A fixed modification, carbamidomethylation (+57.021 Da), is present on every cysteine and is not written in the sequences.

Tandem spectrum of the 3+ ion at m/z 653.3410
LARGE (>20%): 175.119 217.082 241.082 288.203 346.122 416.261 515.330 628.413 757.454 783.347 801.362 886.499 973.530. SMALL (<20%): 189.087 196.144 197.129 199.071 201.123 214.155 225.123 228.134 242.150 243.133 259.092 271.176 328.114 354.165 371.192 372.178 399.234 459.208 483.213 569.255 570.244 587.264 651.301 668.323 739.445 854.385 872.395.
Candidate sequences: {"QLEESVDALSEELVQLR": "99%"}
Modifications: none; Chemical formula: C83H140N22O32; Theoretical neutral mass: 1957.0004 Da; Precursor mass error: +0.4 ppm; Bonds covered: 13 of 16; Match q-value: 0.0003; Protein: Kinesin-1 heavy chain (KIF5B, P33176); Protein positions: 659-675; Residues whose order the peaks leave open: Q1-L2, E4-S5, V6-D7
Matched peaks: y4 (515.330), y8 (973.530), y6 (757.454), y5 (628.413), y3 (416.261), y7 (886.499), y1 (175.119), internal-ES (217.082), y2 (288.203), b7 (801.362), b7-H2O (783.347), internal-EES (346.122), internal-EE-H2O (241.082), b8-H2O (854.385), internal-ES-CO (189.087), a2 (214.155), internal-EE (259.092), b8 (872.395), b3-NH3 (354.165), b5-H2O (569.255), y3-NH3 (399.234), b2 (242.150), b6-H2O (668.323), internal-EES-H2O (328.114), b3 (371.192), internal-LS (201.123), internal-LE (243.133), b2-NH3 (225.123), y2-NH3 (271.176), internal-ES-H2O (199.071), b4-NH3 (483.213), b5-NH3 (570.244), internal-VQ (228.134), internal-LEES (459.208), b5 (587.264), y6-H2O (739.445), internal-LEE (372.178)

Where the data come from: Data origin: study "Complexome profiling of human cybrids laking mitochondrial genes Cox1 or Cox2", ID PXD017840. The sample was obtained from Homo sapiens. Enzymatic digestion was performed using trypsin. Measured on Q Exactive (HCD).